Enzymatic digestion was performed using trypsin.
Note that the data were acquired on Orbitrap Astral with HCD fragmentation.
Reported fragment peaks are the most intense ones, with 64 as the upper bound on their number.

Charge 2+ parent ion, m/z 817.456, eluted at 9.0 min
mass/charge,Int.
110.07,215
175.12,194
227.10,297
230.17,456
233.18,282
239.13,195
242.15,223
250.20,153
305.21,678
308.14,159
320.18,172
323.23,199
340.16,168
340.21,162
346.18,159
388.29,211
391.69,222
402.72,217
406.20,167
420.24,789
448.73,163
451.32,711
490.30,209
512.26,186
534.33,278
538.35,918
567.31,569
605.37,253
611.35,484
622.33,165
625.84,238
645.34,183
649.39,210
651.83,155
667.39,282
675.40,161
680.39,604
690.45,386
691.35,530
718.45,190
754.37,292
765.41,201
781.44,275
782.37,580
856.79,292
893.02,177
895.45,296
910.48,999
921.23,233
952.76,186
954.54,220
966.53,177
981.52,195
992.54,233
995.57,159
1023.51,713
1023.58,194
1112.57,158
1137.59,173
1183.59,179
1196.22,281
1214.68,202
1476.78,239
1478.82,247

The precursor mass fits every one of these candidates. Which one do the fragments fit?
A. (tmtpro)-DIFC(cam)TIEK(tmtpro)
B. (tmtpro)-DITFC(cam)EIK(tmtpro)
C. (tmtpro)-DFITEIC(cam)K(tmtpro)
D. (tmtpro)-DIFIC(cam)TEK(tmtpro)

Choice C ((tmtpro)-DFITEIC(cam)K(tmtpro)). Compare the matched b and y ions: 6 for A, 5 for B, 11 for C and 6 for D.

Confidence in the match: 99%
Explained peaks: 451.32 -> y1 | 611.35 -> y2 | 954.54 -> y5 | 1214.68 -> y7 | 420.24 -> b1 | 567.31 -> b2 | 680.39 -> b3 | 781.44 -> b4 | 910.48 -> b5 | 1023.58 -> b6 | 1183.59 -> b7 | 995.57 -> a6 | 305.21 -> cleaved tag